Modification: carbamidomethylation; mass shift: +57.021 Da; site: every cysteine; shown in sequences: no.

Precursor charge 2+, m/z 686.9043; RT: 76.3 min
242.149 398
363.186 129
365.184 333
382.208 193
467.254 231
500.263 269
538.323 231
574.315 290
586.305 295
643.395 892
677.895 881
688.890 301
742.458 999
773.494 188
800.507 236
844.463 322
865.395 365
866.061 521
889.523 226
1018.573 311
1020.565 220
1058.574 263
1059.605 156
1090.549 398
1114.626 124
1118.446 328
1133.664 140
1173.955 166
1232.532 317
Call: QILEFVNIIQR
How sure: firm, 99%
Other candidates: none in contention
Mods: none; Chemical formula: C63H105N17O17; Monoisotopic mass: 1371.7874 Da; Precursor error: +4.8 ppm; Share of listed intensity explained: 45%; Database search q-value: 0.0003; Precursor neutral mass: 1371.794 Da
What each peak is:
| m/z | ion |
|---|---|
| 242.149 | b2 |
| 467.254 | b4-NH3 |
| 643.395 | y5 |
| 677.895 | precursor-H2O++ |
| 742.458 | y6 |
| 844.463 | b7 |
| 889.523 | y7 |
| 1018.573 | y8 |
| 1114.626 | y9-NH3 |

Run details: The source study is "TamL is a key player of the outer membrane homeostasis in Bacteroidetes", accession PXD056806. Derived from Flavobacterium johnsoniae. Sample details: medium: CYE medium. The peptides come from proteins digested with trypsin. Mass spectrometer used: timsTOF Pro.